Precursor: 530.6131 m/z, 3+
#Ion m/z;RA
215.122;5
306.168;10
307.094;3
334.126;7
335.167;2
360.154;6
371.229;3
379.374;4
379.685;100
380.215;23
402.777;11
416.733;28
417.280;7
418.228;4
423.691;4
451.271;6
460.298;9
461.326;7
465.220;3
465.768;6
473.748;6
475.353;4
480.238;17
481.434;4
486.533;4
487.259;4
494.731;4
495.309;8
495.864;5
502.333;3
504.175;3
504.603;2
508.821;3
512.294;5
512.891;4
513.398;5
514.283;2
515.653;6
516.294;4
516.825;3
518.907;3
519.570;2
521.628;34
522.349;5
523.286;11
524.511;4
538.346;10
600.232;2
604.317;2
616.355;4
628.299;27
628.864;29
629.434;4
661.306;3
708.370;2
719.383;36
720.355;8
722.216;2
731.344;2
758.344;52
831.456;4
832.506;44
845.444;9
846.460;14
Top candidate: (+304.21)-GLEDIPQDWGR, probability 0.90
Calculated monoisotopic mass: 1588.8170 Da
Mass error: +0.3 ppm
Share of listed intensity explained: 37%
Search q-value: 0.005
Neutral mass: 1588.817 Da
Residues whose order the peaks leave open: G1-D4, Q7-D8, W9-R11
Labelled peaks: 418.228 (y(3) +WGR), 661.306 (y(5) +QD), 758.344 (y(6) +P), 379.685 (y(6)^2), 719.383 (b(4)), 832.506 (b(5) +I), 215.122 (y(2)-NH3)

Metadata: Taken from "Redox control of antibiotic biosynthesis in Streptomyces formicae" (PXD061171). The material is from Streptomyces formicae. Biomass from SFM agar (5 days, cellophane) lysed in SDS, chloroform/methanol precipitation, trypsin digestion in SDC, TMT16plex labelling, pooled, high-pH reversed-phase fractionation, LC-MS/MS on Orbitrap Eclipse. Recorded for this sample: material: whole-cell biomass; medium: SFM agar; time: 5 days growth. Digested with trypsin. The instrument in this experiment was Orbitrap Eclipse; ions were fragmented by CID.